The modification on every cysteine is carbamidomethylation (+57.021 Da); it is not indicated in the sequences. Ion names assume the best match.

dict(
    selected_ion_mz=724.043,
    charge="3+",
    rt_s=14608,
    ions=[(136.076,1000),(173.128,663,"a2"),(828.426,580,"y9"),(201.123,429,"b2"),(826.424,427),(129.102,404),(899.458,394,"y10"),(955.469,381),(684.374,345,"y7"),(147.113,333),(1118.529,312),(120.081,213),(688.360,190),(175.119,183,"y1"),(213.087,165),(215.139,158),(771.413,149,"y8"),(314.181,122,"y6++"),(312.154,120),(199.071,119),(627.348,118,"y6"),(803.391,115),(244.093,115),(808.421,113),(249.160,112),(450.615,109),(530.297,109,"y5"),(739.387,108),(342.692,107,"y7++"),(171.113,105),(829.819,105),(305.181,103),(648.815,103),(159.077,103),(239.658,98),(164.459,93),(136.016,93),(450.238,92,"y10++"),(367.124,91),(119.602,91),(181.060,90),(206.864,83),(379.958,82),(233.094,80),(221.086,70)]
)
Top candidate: SIASEQGVDLASIAGSGPGGQIR
Assignment confidence: 90%
Could also be: -
Mods: none; Formula: C90H152N28O34; Theoretical neutral mass: 2169.1026 Da; Explained intensity: 36%; Backbone bonds with an ion: 8 of 22; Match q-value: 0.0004

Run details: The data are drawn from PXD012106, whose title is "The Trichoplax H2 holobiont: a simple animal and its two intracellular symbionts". In terms of species, the sample is from Trichoplax sp. H2. Sample conditions: material: whole animals. Digestion protease: trypsin. Peptides were fragmented with HCD and the spectra were recorded on Q Exactive.